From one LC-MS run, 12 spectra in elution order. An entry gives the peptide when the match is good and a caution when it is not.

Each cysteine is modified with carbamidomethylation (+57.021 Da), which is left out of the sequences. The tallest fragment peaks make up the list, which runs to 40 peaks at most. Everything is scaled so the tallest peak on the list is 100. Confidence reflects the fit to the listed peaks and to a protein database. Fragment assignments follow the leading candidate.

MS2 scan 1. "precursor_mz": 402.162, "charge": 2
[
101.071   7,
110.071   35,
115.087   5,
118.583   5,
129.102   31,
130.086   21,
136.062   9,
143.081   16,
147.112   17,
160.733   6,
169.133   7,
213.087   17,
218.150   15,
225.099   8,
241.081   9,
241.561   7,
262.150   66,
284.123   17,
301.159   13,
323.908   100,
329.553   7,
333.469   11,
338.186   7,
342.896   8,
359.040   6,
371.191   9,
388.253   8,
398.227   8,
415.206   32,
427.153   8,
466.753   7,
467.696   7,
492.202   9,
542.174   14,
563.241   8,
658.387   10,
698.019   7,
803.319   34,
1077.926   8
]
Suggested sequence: none found

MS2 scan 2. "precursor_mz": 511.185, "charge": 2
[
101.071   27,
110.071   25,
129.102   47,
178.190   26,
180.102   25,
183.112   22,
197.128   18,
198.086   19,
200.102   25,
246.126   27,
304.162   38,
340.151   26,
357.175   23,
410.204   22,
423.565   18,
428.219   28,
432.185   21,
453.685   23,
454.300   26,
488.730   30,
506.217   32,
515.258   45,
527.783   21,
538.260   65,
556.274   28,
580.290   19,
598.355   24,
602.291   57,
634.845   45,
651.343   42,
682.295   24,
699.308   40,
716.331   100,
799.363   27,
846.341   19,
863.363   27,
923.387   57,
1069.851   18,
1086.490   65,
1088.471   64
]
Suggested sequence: no reliable match

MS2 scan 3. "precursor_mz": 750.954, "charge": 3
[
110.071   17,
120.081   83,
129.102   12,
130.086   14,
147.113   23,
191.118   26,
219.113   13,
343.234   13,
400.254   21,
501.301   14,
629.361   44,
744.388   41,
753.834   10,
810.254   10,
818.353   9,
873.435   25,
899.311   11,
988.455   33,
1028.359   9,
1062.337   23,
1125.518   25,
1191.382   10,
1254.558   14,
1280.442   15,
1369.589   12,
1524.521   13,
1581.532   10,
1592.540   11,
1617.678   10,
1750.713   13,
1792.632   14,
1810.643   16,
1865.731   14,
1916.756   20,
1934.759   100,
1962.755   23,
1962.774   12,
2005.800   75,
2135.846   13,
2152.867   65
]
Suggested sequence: no confident match

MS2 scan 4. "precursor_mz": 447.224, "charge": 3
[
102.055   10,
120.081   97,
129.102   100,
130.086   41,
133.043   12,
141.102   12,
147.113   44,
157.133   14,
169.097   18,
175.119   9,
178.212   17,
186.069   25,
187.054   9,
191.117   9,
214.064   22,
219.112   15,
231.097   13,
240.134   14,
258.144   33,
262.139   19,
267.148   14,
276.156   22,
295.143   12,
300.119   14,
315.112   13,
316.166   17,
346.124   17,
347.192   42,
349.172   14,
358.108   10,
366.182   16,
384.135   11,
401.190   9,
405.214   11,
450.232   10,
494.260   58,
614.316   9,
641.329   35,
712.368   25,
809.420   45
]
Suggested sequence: unknown

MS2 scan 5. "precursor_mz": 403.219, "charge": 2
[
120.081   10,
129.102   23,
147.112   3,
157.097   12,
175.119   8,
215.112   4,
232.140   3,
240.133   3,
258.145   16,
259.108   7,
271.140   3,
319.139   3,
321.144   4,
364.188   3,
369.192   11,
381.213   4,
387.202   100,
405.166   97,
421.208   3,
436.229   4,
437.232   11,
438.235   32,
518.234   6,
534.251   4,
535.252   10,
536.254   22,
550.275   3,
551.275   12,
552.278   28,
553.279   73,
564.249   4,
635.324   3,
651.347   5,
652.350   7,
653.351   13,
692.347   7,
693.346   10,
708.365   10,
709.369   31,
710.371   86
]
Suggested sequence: unknown

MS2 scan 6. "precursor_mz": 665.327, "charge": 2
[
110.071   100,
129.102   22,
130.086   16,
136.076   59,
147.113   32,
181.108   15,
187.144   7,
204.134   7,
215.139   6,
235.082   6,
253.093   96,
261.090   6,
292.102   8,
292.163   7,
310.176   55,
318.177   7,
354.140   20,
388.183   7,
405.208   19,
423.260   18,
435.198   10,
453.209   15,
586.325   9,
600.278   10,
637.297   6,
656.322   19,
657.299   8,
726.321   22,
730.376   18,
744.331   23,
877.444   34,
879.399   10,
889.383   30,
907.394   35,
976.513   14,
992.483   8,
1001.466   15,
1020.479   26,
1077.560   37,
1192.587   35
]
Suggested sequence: no peptide assigned

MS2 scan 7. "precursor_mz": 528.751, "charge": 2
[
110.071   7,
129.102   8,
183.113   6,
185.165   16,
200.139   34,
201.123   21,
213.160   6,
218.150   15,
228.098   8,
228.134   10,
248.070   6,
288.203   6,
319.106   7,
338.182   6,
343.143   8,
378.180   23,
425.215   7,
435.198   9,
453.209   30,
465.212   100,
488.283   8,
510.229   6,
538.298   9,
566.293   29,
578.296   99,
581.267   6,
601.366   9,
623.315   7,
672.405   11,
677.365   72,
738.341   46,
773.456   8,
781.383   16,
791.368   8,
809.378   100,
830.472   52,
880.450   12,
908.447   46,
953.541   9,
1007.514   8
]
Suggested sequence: unknown

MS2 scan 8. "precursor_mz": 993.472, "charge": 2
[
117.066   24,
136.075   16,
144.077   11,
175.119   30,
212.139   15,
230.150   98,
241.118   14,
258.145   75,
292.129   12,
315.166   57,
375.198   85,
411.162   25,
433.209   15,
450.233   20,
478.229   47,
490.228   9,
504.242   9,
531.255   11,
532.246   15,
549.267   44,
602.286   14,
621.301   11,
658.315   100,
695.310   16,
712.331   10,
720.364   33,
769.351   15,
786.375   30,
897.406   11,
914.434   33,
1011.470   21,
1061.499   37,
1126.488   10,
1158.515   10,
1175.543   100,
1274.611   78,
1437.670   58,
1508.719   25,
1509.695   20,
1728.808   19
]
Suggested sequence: unidentified

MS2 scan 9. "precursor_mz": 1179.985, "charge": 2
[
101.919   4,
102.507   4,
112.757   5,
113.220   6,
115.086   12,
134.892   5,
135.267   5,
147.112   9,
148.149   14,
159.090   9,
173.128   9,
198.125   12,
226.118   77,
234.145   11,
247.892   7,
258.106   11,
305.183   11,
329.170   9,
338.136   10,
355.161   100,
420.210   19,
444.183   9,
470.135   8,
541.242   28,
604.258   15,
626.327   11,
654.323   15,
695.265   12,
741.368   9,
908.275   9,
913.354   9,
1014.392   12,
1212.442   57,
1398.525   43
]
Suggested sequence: unassigned

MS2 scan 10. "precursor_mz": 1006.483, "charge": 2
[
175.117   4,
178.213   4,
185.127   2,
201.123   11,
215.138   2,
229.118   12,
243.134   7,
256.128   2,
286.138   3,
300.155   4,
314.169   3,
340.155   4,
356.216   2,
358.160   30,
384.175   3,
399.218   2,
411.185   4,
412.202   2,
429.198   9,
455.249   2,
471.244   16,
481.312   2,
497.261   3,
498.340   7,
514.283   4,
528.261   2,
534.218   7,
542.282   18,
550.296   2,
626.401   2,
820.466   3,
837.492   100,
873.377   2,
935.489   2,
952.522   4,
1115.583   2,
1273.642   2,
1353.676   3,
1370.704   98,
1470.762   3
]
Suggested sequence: unidentified

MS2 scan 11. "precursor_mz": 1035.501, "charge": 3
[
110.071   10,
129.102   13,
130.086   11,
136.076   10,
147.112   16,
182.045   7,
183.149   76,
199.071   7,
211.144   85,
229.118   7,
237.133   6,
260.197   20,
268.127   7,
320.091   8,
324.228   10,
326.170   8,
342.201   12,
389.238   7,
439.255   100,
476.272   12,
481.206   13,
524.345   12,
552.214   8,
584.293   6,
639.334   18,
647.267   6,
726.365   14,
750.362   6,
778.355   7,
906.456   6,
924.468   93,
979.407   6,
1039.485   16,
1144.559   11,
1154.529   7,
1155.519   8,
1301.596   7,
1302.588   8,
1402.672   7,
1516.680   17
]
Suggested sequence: no reliable match

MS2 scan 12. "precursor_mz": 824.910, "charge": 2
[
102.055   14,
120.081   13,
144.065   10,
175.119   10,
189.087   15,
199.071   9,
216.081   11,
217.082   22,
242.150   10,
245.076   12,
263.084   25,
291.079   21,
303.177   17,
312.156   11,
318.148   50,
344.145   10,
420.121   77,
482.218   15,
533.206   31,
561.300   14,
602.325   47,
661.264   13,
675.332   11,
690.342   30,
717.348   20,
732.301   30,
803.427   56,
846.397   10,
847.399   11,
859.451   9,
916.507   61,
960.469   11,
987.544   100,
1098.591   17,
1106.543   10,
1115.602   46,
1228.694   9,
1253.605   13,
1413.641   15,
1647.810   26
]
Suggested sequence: no confident match
A peptide near this m/z would explain some peaks: DTIGFDTLGHCFFLEDGIEQR [z=3] - y1 175.119, b2 217.082, y2 303.177, y5 602.325, y6 717.348, y7 846.397, y9 1106.543, y11 1413.641

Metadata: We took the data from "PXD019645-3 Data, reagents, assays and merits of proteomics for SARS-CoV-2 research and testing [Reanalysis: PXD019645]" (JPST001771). Sample details: material: cells. The peptides come from proteins digested with trypsin. The spectra were recorded on Orbitrap Fusion Lumos.